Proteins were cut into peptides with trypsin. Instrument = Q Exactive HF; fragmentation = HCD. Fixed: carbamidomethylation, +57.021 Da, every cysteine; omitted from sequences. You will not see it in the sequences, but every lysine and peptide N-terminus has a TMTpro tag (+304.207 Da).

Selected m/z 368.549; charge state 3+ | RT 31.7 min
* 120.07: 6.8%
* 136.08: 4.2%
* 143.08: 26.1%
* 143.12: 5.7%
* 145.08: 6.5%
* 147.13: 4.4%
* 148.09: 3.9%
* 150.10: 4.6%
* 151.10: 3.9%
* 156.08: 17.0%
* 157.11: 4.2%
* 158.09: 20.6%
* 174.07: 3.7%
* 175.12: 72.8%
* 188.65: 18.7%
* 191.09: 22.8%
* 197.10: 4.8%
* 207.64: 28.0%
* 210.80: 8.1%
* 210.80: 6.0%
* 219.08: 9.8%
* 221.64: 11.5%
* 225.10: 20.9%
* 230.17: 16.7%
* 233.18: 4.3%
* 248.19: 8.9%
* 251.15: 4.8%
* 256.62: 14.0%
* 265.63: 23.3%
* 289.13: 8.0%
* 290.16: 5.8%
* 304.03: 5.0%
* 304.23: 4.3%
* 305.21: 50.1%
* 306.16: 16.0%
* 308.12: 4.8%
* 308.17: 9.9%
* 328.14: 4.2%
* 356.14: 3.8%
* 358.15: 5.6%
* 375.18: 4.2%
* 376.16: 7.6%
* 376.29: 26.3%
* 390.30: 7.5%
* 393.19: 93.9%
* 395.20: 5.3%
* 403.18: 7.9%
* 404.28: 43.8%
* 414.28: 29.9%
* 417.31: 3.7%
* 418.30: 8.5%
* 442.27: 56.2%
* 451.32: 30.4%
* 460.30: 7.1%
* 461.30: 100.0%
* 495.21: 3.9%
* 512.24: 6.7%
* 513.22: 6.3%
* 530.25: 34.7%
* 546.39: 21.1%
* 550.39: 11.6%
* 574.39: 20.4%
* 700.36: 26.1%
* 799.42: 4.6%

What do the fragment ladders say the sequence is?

Since the precursor at m/z 368.549 has charge 3+, its neutral mass is 1102.625 Da.

y series from the C-terminal end, starting value H2O + H+ (19.018):
y1 175.12: +156.10 = R
y2 306.16: +131.04 = M
y3 393.19: +87.03 = S
y4 530.25: +137.06 = H
y6 700.36: +170.11 = perhaps A + V, or G + L/I (order unknown)
Gap from the last y ion to MH+: 403.27 = V with the terminal +304.21

b ions read from the N-terminal end; the starting point is a proton (1.007):
b1 404.28: +403.27 = V with the terminal +304.21
b2 461.30: +57.02 = G
b3 574.39: +113.09 = L/I

This spectrum was matched to VGLHSMR, which has a computed mass of 1102.624 Da. The masses do not tell L from I, so that choice is not read from the ladders.

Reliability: 99%
Interpreted peaks:
175.12  y1
306.16  y2
393.19  y3
530.25  y4
265.63  y4(2+)
700.36  y6
404.28  b1
461.30  b2
574.39  b3
157.11  y1-H2O
158.09  y1-NH3
289.13  y2-NH3
375.18  y3-H2O
376.16  y3-NH3
512.24  y4-H2O
513.22  y4-NH3
256.62  y4-H2O(2+)
376.29  a1
546.39  a3
191.09  int. SM-CO
197.10  int. HS-CO
219.08  int. SM
225.10  int. HS
251.15  int. LH
308.17  int. GLH
356.14  int. HSM
395.20  int. GLHS
305.21  tag ion